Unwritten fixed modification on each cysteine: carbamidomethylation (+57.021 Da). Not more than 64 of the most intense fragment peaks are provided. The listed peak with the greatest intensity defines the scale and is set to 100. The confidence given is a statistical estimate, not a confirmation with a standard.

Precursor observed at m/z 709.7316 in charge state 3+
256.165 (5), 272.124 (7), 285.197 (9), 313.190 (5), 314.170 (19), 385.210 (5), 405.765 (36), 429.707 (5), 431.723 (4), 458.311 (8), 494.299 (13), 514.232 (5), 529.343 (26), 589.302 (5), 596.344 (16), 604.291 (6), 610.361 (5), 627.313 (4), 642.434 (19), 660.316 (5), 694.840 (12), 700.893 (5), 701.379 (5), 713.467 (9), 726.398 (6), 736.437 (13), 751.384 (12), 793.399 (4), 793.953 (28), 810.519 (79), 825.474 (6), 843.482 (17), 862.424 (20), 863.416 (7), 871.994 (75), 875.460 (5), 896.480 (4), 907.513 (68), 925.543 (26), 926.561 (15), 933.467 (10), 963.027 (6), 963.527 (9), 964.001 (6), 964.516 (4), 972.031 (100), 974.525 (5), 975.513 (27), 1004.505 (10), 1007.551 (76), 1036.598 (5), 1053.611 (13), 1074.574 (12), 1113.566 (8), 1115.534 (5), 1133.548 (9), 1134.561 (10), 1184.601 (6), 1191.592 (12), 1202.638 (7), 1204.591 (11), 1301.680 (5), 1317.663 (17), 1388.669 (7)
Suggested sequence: IAEAGVDALIVQDPAIALVAR + a sodium ion in place of a proton (+21.982 Da) (site open) [0.90]
Protein match: Peptidase, U32 family (MXAN_5839, Q1D047) | Taxon: Myxococcus xanthus | Observed mass: 2126.173 Da
Fragment ions:
256.165 5 internal AIA
272.124 7 internal AEA
285.197 9 unassigned
313.190 5 unassigned
314.170 19 b3
385.210 5 b4
405.765 36 y8 2+
429.707 5 unassigned
431.723 4 unassigned
458.311 8 y4
494.299 13 unassigned
514.232 5 unassigned
529.343 26 y5
589.302 5 unassigned
596.344 16 unassigned
604.291 6 unassigned
610.361 5 unassigned
627.313 4 unassigned
642.434 19 y6
660.316 5 unassigned
694.840 12 unassigned
700.893 5 unassigned
701.379 5 unassigned
713.467 9 y7
726.398 6 unassigned
736.437 13 unassigned
751.384 12 unassigned
793.399 4 unassigned
793.953 28 y15 2+
810.519 79 y8
825.474 6 unassigned
843.482 17 y16 2+
862.424 20 b9
863.416 7 unassigned
871.994 75 y17 2+
875.460 5 unassigned
896.480 4 unassigned
907.513 68 y18 2+
925.543 26 y9
926.561 15 unassigned
933.467 10 unassigned
963.027 6 y19-H2O 2+
963.527 9 y19-NH3 2+
964.001 6 unassigned
964.516 4 unassigned
972.031 100 y19 2+
974.525 5 unassigned
975.513 27 b10
1004.505 10 unassigned
1007.551 76 y20 2+
1036.598 5 y10-NH3
1053.611 13 y10
1074.574 12 b11
1113.566 8 unassigned
1115.534 5 unassigned
1133.548 9 unassigned
1134.561 10 unassigned
1184.601 6 unassigned
1191.592 12 unassigned
1202.638 7 b12
1204.591 11 unassigned
1301.680 5 unassigned
1317.663 17 b13
1388.669 7 unassigned

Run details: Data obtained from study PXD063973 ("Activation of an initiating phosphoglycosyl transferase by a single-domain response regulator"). Origin (species): Myxococcus xanthus DK 1622. Sample conditions: strain: DK1622 background; material: cells. The digesting enzyme was trypsin. Fragment spectra were generated by HCD and measured on Orbitrap Exploris 480.